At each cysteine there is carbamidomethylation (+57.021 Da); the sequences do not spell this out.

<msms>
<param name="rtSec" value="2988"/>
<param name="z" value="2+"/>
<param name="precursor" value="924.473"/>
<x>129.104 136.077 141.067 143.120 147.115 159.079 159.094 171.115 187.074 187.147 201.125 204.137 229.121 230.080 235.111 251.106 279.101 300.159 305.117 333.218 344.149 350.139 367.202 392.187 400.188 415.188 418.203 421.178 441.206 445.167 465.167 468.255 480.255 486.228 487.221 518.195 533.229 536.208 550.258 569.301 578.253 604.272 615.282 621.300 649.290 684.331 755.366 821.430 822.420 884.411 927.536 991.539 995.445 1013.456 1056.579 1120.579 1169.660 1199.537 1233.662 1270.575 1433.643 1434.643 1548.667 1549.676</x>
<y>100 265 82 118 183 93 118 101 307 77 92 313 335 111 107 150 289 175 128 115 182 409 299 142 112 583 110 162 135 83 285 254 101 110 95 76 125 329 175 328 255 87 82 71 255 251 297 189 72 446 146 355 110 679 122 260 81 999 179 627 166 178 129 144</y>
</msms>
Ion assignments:
| m/z | ion |
|---|---|
| 147.12 | y1 +K |
| 333.22 | y3 +SV |
| 480.26 | y4 +M[+15.9949] |
| 821.43 | y7 +NNL |
| 991.54 | y9 +GL |
| 1120.58 | y10 +E |
| 1233.66 | y11 +L |
| 171.12 | b2 +GL |
| 400.19 | b4 +ND |
| 487.22 | b5 +S |
| 615.28 | b6 +Q |
| 129.10 | y1-H2O |
| 927.54 | y9-CH4SO |
| 1056.58 | y10-CH4SO |
| 143.12 | a2 |
Possible sequences:
1. GLNDSQLEGLNNLM[+15.9949]SVK (probable)
Modified residues: oxidation on M14
Chemical formula: C76H130N22O29S
Calculated monoisotopic mass: 1846.9095 Da
Backbone bonds with an ion: 10 of 16
Species: Carnobacterium maltaromaticum
Precursor neutral mass: 1846.931 Da
Further peaks fit a co-eluting peptide: ADIDYAWEEADTTYGK, 2+, precursor 924.41. Ions: b2 187.07, y2 204.14, b3 300.16, y3 367.20, b4 415.19, y4 468.26, y5 569.30, b5 578.25, b6 649.29, y6 684.33, y7 755.37, y8 884.41, y9 1013.46, y10 1199.54, y11 1270.58, y12 1433.64, y13 1548.67

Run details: The sample: material: bacterial cells; medium: meat simulation medium; time: exponential growth phase. Protease for the digest: trypsin. MS2 spectra: HCD, acquired on Q Exactive HF-X.